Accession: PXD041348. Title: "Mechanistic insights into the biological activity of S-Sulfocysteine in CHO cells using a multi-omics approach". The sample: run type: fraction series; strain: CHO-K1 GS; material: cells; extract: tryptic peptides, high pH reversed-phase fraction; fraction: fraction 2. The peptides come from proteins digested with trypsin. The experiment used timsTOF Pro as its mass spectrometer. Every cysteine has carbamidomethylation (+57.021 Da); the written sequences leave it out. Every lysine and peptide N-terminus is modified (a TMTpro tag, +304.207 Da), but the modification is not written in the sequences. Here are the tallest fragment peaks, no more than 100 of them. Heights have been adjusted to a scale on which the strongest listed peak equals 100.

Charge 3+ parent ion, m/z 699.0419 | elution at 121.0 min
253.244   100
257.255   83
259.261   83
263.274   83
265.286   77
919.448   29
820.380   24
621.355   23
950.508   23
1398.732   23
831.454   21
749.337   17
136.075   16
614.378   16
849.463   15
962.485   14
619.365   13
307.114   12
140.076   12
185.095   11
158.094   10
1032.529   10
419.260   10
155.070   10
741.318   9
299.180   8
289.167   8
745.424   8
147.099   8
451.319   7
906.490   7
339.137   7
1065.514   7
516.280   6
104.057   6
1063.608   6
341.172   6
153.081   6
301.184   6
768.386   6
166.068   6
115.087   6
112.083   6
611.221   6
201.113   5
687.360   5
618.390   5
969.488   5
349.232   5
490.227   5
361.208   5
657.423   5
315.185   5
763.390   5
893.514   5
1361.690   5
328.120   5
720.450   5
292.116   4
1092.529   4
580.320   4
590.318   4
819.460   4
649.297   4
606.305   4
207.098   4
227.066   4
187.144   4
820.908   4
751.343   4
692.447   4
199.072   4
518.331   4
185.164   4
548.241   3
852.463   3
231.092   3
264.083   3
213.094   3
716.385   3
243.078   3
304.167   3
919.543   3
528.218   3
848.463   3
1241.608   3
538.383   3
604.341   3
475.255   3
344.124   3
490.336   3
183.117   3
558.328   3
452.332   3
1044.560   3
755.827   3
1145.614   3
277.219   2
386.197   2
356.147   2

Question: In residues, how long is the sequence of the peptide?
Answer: 16 residues in total.

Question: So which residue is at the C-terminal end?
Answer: Arginine (R)

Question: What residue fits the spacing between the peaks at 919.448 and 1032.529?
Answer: The gap amounts to 113.081; the matching residue is leucine or isoleucine (L/I) at residue mass 113.084.

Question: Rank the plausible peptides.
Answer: TTNIDTLLVATDQTER, probability 0.99

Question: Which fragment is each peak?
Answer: y8+ = 919.448; y7+ = 820.380; b3+ = 621.355; b6+ = 950.508; b5-H2O+ = 831.454; y6+ = 749.337; b5+ = 849.463; y1-NH3+ = 158.094; y9+ = 1032.529; b7+ = 1063.608; y12+ = 1361.690; y2+ = 304.167; y10+ = 1145.614